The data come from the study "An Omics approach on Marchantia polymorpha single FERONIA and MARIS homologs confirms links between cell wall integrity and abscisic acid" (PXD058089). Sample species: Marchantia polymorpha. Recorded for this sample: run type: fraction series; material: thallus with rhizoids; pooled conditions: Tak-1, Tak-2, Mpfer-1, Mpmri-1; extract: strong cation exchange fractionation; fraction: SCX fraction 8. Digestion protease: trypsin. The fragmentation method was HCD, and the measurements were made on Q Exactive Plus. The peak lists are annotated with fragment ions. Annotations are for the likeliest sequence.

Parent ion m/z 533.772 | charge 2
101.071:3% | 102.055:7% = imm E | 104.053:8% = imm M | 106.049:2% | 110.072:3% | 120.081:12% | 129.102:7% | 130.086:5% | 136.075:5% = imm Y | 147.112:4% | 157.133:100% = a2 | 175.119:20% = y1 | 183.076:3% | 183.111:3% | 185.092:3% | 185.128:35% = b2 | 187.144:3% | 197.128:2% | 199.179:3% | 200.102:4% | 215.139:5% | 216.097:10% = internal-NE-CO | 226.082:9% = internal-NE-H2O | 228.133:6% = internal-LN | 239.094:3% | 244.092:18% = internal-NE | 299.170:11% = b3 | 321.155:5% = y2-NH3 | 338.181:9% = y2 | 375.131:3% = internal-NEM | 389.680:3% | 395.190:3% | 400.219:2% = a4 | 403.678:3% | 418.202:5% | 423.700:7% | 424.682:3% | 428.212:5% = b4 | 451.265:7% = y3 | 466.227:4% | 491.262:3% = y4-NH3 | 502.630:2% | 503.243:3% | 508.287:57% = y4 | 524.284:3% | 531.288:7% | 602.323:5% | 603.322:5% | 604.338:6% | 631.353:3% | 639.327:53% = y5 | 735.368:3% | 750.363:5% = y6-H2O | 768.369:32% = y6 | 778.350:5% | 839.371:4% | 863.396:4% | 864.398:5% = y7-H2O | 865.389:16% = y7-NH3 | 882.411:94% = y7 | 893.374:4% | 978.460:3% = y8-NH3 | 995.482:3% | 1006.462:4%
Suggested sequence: ALNEMGLYR (confidence 0.99)
Formula: C46H75N13O14S; Share of listed intensity explained: 77%; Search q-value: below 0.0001; Source protein: valine--tRNA ligase (AXG93_1390s1080, A0A176W9S8); Residues: 440-448; Order not shown by the fragments: A1-L2